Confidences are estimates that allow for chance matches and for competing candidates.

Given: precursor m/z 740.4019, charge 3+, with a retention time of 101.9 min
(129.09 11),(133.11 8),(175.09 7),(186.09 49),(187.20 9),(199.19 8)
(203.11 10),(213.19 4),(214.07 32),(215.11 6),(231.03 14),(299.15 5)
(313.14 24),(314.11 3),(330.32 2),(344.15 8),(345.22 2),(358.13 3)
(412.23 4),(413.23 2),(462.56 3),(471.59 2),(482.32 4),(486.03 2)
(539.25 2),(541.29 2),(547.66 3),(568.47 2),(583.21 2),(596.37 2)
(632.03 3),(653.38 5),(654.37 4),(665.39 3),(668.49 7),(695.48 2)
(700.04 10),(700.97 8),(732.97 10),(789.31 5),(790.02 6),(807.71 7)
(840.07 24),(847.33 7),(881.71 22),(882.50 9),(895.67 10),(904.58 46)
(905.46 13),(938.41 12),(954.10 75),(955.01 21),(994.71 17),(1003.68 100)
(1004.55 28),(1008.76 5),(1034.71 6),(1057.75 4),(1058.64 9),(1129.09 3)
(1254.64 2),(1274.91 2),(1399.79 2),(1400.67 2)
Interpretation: NVVVETLEQLGIRDMVFTR, 0.99
Elemental formula: C97H163N27O30S; Calculated mass: 2218.1780 Da; Intensity explained: 55%; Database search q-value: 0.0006
Peak annotations: y1 (175.09), a2 (186.09), b2 (214.07), b3 (313.14), b4 (412.23), b5 (541.29), y9++ (547.66), y5 (653.38), y11++ (668.49), y12++ (732.97), y13++ (789.31), y14++ (840.07), y15-H2O++ (895.67), y15++ (904.58), y16++ (954.10), y17++ (1003.68)

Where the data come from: Cleavage enzyme: trypsin. Instrument: Orbitrap Fusion (fragmentation by HCD). Fragment m/z values are accurate only to about 0.5.